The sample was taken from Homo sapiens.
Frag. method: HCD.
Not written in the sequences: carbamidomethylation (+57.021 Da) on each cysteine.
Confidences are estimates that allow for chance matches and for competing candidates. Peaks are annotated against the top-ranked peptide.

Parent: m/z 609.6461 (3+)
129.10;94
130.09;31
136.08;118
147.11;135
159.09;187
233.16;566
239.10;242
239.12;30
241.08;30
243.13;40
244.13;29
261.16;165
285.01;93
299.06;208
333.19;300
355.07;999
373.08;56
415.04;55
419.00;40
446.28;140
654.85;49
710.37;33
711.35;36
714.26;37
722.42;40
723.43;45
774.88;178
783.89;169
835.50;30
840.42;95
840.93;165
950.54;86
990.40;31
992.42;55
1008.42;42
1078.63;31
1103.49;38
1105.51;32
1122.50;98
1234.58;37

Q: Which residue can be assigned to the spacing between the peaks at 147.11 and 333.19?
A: The residue mass of tryptophan (W) is 186.08, which matches the gap of 186.08.

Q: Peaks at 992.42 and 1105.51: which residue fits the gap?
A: The spacing of 113.09 matches leucine or isoleucine (L/I), whose residue mass is 113.08.

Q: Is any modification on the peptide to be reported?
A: No reportable modification.

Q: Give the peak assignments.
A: 147.11 (y1 +K), 333.19 (y2 +W), 446.28 (y3 +L), 722.42 (y5 +YI), 835.50 (y6 +L), 950.54 (y7 +D), 1078.63 (y8 +K), 654.85 (y10++ +DD), 783.89 (y12++ +EE), 840.42 (y13++ +L), 261.16 (b2 +FL), 992.42 (b8), 1105.51 (b9 +L), 129.10 (y1-H2O), 130.09 (y1-NH3), 710.37 (y11-H2O++), 774.88 (y12-H2O++), 233.16 (a2), 243.13 (internal-LE), 136.08 (Imm-Y), 159.09 (Imm-W), 840.93 (y13++ isotope)

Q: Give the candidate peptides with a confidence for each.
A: FLEEDDKDLYILWK
Chance of being right: 0.99

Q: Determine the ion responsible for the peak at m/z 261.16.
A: The signal at m/z 261.16 corresponds to b2, namely the first 2 residues (FL), charge 1+.

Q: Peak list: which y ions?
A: y1, y2, y3, y5, y6, y7, y8, y10, y12 and y13.

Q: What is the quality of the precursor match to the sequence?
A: The error is +1.5 ppm relative to the theoretical m/z of 609.6452.

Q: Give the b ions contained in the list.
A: b2, b8 and b9.